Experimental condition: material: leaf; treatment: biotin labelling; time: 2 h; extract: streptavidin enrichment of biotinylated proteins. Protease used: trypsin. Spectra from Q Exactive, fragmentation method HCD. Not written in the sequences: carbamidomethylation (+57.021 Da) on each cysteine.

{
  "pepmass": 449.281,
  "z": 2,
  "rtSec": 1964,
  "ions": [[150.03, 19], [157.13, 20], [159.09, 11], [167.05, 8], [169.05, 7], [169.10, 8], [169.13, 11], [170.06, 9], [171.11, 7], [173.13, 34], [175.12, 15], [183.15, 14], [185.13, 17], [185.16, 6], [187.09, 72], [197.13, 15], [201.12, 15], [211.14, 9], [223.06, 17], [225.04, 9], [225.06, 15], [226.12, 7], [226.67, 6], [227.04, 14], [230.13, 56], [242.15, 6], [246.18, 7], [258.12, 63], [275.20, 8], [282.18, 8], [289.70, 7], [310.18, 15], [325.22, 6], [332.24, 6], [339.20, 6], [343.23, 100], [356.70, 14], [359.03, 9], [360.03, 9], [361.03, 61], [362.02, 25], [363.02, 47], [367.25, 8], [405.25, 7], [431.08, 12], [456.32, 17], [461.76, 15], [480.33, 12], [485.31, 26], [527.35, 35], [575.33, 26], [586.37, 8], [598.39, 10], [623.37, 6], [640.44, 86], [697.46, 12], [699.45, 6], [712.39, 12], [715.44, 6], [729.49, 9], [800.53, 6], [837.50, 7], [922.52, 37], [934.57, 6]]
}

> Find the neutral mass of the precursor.
896.547 Da = 2 × (m/z − 1.00728).

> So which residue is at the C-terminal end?
Lysine, written K.

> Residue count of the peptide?
A total of 8 residues.

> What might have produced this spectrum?
AWLALPVK - 0.99

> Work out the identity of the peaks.
  159.09 W immonium
  230.13 a2
  246.18 y2
  258.12 b2
  282.18 internal-ALP
  325.22 y3-H2O
  343.23 y3
  405.25 y7-NH3++
  456.32 y4
  527.35 y5
  640.44 y6

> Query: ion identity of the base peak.
The signal at m/z 343.23 is annotated y3: the last 3 residues (PVK), charge 1+.

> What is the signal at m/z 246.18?
m/z 246.18 = y2; the last 2 residues (VK), charge 1+.